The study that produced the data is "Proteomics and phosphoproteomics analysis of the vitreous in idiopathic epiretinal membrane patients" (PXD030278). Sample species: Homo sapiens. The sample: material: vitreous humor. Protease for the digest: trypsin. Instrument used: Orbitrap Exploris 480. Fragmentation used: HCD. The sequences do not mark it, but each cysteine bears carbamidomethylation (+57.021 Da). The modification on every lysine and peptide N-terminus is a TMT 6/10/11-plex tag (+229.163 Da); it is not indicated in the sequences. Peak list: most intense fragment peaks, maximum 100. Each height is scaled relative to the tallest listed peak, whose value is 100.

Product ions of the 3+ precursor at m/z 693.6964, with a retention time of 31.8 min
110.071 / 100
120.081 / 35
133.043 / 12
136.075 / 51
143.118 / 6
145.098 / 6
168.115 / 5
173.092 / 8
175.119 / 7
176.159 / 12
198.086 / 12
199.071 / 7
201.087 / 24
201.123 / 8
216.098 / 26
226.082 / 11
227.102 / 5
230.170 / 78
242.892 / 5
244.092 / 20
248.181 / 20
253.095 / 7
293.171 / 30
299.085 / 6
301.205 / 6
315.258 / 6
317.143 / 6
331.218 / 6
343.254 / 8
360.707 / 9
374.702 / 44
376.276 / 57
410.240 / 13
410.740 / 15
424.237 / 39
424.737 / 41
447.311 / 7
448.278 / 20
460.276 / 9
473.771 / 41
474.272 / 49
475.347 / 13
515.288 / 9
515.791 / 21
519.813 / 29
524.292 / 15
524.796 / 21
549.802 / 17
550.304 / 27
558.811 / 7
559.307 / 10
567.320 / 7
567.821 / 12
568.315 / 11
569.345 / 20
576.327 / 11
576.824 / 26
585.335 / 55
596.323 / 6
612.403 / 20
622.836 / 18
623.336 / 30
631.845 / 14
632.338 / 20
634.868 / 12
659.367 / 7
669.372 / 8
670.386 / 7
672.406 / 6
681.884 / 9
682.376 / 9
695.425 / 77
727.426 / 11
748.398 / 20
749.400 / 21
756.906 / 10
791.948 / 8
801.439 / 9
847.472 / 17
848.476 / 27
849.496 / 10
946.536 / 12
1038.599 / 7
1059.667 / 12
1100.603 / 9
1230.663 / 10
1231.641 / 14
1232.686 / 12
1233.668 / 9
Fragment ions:
110.071 → imm H
120.081 → imm F
136.075 → imm Y
201.087 → y2-H2O+
230.170 → tag ion
293.171 → b3++
317.143 → internal TSQ
374.702 → b4++
424.237 → b5++
424.737 → b5++ isotope
448.278 → b2+
473.771 → b6++
515.288 → b7-H2O++
524.292 → b7++
558.811 → b8-H2O++
567.320 → b3-H2O+
585.335 → b3+
622.836 → b9-H2O++
623.336 → b9-NH3++
631.845 → b9++
748.398 → b4+
847.472 → b5+
946.536 → b6+
Match: FAHYVVTSQVVNTANEA
Estimated confidence: high
Mods: only the fixed ones | Molecular formula: C90[13C]4H144N23[15N]O29 | Theoretical neutral mass: 2078.0636 Da | Bonds covered: 7 of 16 | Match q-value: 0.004 | Protein match: Inter-alpha-trypsin inhibitor heavy chain H1 (ITIH1, P19827) | Measured neutral mass: 2078.067 Da | Order not fixed by the main ion series: F1-A2, S8-Q9, V10-A17